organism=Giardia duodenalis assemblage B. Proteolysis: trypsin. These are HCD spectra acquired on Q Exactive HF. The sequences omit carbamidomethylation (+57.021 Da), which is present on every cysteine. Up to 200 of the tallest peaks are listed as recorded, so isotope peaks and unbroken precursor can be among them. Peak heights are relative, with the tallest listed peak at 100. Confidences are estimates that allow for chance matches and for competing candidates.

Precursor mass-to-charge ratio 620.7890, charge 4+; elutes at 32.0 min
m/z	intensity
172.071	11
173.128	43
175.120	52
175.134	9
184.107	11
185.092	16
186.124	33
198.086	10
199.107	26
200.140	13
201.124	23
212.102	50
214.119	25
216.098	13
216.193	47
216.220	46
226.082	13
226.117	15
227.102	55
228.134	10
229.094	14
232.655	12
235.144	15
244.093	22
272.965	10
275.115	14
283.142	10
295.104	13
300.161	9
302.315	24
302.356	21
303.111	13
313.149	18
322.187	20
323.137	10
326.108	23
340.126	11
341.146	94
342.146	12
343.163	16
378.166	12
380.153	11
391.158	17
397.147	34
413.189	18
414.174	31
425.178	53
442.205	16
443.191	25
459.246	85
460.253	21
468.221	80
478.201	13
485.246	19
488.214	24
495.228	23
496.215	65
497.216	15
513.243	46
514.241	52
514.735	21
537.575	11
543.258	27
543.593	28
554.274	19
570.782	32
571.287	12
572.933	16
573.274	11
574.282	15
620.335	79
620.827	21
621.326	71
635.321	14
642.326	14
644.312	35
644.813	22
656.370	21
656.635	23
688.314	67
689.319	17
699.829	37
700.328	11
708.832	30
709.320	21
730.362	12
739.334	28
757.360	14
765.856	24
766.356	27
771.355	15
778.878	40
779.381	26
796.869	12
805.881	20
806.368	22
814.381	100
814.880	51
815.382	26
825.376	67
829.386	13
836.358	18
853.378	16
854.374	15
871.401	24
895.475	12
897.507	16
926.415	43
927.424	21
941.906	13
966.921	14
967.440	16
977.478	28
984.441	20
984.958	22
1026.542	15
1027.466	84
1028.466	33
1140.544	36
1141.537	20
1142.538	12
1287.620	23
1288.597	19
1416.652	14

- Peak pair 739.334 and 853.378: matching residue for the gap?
  The gap amounts to 114.044; the matching residue is asparagine (N) at residue mass 114.043.

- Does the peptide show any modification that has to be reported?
  Nope.

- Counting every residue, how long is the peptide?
  It contains 23 residues.

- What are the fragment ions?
  172.071,internal GN
175.120,y1
184.107,internal NP-CO
186.124,a3
199.107,internal PE-CO
212.102,internal NP
214.119,b3
216.098,internal EN-CO
226.082,internal EN-H2O
227.102,internal PE
229.094,internal GGN
244.093,internal EN
283.142,internal NAP
322.187,y2
323.137,internal PEN-H2O
341.146,internal PEN
342.146,internal PEN iso1
343.163,y8+++
391.158,internal NEF
413.189,y6++
425.178,b6-NH3
442.205,b6
459.246,y3
460.253,y3 iso1
485.246,a7
488.214,internal PNEF
495.228,b7-H2O
496.215,b7-NH3
497.216,b7-NH3 iso1
513.243,b7
514.241,y8++
543.258,y13+++
543.593,y13+++ iso1
570.782,y9++
571.287,y9++ iso1
574.282,y4
644.312,y10++
644.813,y10++ iso1
656.635,y16+++
688.314,y5
689.319,y5 iso1
699.829,y11-H2O++
700.328,y11-H2O++ iso1
708.832,y11++
739.334,b9
765.856,y12++
766.356,y12++ iso1
805.881,y13-NH3++
814.381,y13++
814.880,y13++ iso1
815.382,y13++ iso2
825.376,y6
836.358,b10-NH3
853.378,b10
854.374,b10 iso1
871.401,y14++
926.415,y7
927.424,y7 iso1
984.441,y16++
1027.466,y8
1028.466,y8 iso1
1140.544,y9
1287.620,y10
1416.652,y11

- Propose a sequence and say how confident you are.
  * VGGGGNAPENPNEFLTTHNDHFR (99%)

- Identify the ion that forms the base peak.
  m/z 814.381 is identified as y13++, representing the last 13 residues (PNEFLTTHNDHFR), charge 2+.